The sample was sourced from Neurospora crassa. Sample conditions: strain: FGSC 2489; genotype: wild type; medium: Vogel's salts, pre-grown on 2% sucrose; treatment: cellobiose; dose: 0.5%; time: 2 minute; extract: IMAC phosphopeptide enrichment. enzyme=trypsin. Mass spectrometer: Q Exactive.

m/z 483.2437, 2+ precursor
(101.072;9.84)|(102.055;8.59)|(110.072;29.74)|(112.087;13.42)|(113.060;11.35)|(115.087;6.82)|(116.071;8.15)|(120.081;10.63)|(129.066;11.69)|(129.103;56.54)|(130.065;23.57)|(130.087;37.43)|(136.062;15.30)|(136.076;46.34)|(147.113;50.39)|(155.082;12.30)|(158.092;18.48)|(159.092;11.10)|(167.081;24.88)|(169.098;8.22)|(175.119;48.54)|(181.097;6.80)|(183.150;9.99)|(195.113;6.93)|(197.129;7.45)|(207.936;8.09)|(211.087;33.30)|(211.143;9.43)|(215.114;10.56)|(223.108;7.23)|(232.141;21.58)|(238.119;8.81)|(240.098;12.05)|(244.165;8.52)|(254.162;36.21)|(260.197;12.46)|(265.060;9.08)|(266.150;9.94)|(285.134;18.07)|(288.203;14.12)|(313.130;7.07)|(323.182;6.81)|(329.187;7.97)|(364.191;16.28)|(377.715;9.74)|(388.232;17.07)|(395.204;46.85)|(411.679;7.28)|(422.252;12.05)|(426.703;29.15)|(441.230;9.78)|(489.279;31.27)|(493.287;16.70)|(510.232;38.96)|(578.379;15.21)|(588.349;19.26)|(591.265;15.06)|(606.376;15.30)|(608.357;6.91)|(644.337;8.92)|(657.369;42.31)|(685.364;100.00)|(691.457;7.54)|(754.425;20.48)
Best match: IPS[Phospho]VTGVGR
Estimated probability: 99%
Mods: phosphorylation on S3; Chemical formula: C38H69N12O15P; Monoisotopic mass: 964.4743 Da; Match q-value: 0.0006; Neutral mass: 964.473 Da
Labelled peaks:
imm(R-NH3) 112.087
y1-NH3 158.092
y1 175.119
a2 183.150
b2 211.143
y2-NH3 215.114
y2 232.141
y7-H3PO4²⁺ 329.187
y8-H3PO4²⁺ 377.715
y4 388.232
y8²⁺ 426.703
y5 489.279
y6 588.349
y7-H3PO4 657.369
y8-H3PO4 754.425